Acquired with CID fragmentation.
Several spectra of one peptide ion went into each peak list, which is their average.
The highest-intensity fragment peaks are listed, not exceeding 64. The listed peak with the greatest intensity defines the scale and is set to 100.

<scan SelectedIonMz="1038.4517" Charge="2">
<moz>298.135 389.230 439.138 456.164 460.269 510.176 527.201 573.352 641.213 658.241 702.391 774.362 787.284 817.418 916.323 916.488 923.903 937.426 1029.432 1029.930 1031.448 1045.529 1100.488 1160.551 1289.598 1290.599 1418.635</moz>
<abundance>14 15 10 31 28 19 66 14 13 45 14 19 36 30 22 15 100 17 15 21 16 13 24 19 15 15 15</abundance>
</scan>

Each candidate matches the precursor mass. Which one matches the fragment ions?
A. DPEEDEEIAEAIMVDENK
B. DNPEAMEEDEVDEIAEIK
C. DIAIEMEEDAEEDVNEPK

The peptide is DNPEAMEEDEVDEIAEIK (B).

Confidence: confident, 99%
Fragment assignments:
- y16++, 923.903
- b5, 527.201
- b6, 658.241
- b7, 787.284
- b4, 456.164
- y7, 817.418
- y4, 460.269
- b8, 916.323
- precursor-NH3++, 1029.930
- b5-NH3, 510.176
- y10, 1160.551
- y12, 1418.635
- y8, 916.488
- y11 iso1, 1290.599
- precursor-H2O++, 1029.432
- y11, 1289.598
- y3, 389.230
- int(PEA), 298.135
- y5, 573.352
- y6, 702.391
- b6-NH3, 641.213
- y9, 1045.529
- b4-NH3, 439.138